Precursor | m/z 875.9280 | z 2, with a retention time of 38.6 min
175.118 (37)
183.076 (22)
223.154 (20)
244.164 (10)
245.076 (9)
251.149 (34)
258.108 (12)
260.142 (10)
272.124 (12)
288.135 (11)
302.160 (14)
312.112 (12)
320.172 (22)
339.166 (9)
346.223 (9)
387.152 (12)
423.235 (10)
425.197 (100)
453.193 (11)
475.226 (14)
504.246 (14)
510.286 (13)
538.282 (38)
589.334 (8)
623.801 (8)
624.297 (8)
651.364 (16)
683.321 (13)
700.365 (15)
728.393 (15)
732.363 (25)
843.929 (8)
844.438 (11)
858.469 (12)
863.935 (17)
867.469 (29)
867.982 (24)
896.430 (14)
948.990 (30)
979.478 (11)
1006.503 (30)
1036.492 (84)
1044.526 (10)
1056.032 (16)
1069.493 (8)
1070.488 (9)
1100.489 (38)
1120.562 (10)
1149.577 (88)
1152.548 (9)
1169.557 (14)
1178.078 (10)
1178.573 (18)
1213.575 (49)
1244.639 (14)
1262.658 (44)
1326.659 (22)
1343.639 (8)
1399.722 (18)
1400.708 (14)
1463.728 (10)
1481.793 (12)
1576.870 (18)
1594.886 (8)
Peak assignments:
175.118: y1 +R
423.235: y3 +FT
683.321: y5 +ME
896.430: y7 +NV
1100.489: y9 +GM(ox)
1213.575: y10 +L
1326.659: y11 +L
1463.728: y12 +H
732.363: y12++
288.135: b2 +LC(pam)
425.197: b3 +H
538.282: b4 +L
651.364: b5 +L
1036.492: y9-CH4SO
1149.577: y10-CH4SO
1262.658: y11-CH4SO
1399.722: y12-CH4SO
700.365: y12-CH4SO++
260.142: a2
510.286: a4
843.929: precursor-CH4SO++
844.438: precursor-CH4SO++ M+1
Peptide call: LC(pam)HLLGM(ox)NVMEFTR (confidence 75%)
Neutral mass: 1749.841 Da

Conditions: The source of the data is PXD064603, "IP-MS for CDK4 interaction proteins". The sample comes from Homo sapiens. Recorded for this sample: strain: HEK-293T; material: cells; genotype: Flag empty vector; treatment: anti-Flag immunoprecipitation; time: 48 h after transfection; extract: Flag M2-agarose pull-down, SDS-PAGE. The sample was digested using trypsin. Fragmentation: HCD; instrument: Orbitrap Fusion Lumos.